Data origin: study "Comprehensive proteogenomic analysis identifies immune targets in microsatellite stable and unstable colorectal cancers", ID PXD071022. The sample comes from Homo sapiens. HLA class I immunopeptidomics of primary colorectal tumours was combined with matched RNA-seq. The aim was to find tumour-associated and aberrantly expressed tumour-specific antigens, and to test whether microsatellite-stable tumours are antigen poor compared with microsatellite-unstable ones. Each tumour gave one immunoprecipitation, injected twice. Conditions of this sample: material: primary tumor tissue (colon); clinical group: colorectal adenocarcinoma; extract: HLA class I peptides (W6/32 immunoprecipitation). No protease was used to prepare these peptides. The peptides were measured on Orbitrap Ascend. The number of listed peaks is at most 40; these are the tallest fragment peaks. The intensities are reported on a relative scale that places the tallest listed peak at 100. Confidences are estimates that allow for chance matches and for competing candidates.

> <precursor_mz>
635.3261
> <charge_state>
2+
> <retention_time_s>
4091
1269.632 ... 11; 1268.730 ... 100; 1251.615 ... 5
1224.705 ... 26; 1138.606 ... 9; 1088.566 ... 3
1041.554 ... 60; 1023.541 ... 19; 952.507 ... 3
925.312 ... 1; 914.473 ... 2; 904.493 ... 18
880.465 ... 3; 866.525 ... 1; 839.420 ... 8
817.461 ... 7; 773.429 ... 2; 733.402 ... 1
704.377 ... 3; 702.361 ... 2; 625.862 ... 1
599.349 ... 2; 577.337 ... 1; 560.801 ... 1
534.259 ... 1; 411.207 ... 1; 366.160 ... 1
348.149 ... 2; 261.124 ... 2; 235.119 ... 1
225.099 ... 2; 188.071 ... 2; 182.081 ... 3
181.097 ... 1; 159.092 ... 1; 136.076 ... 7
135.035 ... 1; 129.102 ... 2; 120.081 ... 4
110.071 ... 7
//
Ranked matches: {"MPHSIMRVDIA": "confident"}
Modifications: none
Chemical formula: C54H92N16O15S2
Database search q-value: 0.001
Source protein: Beta-centractin (ACTR1B, P42025)
Assigned peaks:
  1041.554 y9
  1023.541 y9-18
  904.493 y8
  1138.606 y10
  110.071 imm H
  817.461 y7
  704.377 y6
  348.149 b3-18
  366.160 b3
  534.259 b9(2+)
  560.801 y10-18(2+)